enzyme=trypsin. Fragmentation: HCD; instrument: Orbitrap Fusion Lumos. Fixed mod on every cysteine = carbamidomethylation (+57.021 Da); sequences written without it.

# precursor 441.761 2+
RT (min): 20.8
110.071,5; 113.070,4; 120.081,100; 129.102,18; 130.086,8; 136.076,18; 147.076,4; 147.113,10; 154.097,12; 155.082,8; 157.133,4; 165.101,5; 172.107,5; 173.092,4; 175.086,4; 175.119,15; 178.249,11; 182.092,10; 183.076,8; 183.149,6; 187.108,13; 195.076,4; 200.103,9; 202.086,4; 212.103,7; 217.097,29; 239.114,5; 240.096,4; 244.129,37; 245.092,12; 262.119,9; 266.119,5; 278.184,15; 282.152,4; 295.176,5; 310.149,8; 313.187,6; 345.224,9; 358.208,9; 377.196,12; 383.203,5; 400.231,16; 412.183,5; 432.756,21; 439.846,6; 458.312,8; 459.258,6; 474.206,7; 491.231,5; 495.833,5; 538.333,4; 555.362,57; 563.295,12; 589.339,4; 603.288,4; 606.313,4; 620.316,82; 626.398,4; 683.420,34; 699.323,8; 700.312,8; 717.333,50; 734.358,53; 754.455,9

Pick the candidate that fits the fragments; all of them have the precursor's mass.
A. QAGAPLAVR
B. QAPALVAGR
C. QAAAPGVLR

Answer: A, QAGAPLAVR.

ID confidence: 99%
Identified fragments: 172.11 = a2; 175.12 = y1; 182.09 = b2-18; 183.08 = b2-17; 200.10 = b2; 239.11 = b3-18; 240.10 = b3-17; 278.18 = y5(2+); 310.15 = b4-18; 345.22 = y3; 432.76 = prec-18(2+); 458.31 = y4; 538.33 = y5-17; 555.36 = y5; 626.40 = y6; 683.42 = y7; 754.46 = y8